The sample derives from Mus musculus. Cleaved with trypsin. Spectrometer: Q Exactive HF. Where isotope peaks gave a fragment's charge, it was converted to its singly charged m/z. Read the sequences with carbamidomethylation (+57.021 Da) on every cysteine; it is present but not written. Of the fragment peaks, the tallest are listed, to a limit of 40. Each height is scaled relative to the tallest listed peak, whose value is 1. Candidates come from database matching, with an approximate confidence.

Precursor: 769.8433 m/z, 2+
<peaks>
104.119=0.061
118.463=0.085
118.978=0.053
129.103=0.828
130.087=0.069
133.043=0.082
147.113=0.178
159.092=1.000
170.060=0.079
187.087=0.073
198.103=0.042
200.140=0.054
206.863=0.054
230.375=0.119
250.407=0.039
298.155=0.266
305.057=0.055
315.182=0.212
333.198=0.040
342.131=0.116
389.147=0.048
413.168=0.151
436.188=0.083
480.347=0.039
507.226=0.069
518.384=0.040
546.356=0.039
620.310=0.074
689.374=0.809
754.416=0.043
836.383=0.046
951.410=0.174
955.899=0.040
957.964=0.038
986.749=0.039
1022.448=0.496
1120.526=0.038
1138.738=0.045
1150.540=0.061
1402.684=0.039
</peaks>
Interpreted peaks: 147.113 [y_1 +K], 436.188 [y_3 +CE], 507.226 [y_4 +A], 620.310 [y_5 +L], 836.383 [y_7 +TD], 951.410 [y_8 +D], 1022.448 [y_9 +A], 1150.540 [y_10 +K], 389.147 [b_3 +SDW], 129.103 [y_1-H2O], 130.087 [y_1-NH3], 133.043 [imm. C(cam)], 159.092 [imm. W]
Likeliest peptide: SDWKADTDLACEK (99%)
Modifications: only the fixed ones | Theoretical neutral mass: 1537.6719 Da | Bond coverage: 8 of 12 | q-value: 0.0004 | Species: Mus musculus | Measured neutral mass: 1537.672 Da | Residues whose order the peaks leave open: S1-W3, T7-D8, C11-E12